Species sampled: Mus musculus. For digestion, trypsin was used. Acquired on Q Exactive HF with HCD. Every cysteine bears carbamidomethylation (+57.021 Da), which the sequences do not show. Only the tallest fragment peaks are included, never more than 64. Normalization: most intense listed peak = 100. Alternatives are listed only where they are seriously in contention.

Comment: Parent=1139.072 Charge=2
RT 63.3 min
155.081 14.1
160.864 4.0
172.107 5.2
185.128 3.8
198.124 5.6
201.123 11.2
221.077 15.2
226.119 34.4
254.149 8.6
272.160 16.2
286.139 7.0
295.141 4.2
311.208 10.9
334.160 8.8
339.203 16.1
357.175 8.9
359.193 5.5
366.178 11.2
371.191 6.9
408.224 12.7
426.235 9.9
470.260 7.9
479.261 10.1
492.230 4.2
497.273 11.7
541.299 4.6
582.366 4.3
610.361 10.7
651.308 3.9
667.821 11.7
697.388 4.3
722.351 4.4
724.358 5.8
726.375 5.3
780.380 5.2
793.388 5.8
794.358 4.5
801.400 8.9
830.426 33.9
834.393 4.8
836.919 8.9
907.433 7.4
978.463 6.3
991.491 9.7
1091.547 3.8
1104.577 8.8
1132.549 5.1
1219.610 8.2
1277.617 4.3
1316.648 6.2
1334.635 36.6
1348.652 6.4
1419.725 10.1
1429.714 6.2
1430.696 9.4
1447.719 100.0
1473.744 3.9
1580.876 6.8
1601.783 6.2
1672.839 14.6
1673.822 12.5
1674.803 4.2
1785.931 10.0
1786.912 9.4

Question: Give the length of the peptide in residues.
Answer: It has 24 residues.

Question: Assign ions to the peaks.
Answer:
m/z 155.08: internal PG
m/z 185.13: internal AL
m/z 201.12: internal LS
m/z 221.08: y2
m/z 226.12: internal PGA
m/z 254.15: internal ALS-H2O
m/z 272.16: internal ALS
m/z 286.14: b3
m/z 334.16: y3
m/z 339.20: internal LPGA
m/z 357.18: b4
m/z 359.19: internal SALS
m/z 366.18: internal HLD
m/z 371.19: internal ADAL
m/z 426.24: internal PGALS
m/z 470.26: b5
m/z 492.23: y5
m/z 497.27: internal PGALSA
m/z 541.30: b6
m/z 667.82: b14^2+
m/z 724.36: b15^2+
m/z 726.38: b8
m/z 780.38: b9-NH3
m/z 801.40: b17^2+
m/z 830.43: y9
m/z 836.92: b18^2+
m/z 991.49: b11
m/z 1104.58: b12
m/z 1219.61: b13
m/z 1334.64: b14
m/z 1419.73: a15
m/z 1429.71: b15-H2O
m/z 1430.70: b15-NH3
m/z 1447.72: b15
m/z 1601.78: b17
m/z 1672.84: b18
m/z 1785.93: b19

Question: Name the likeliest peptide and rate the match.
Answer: VADALANAAGHLDDLPGALSALSD - secure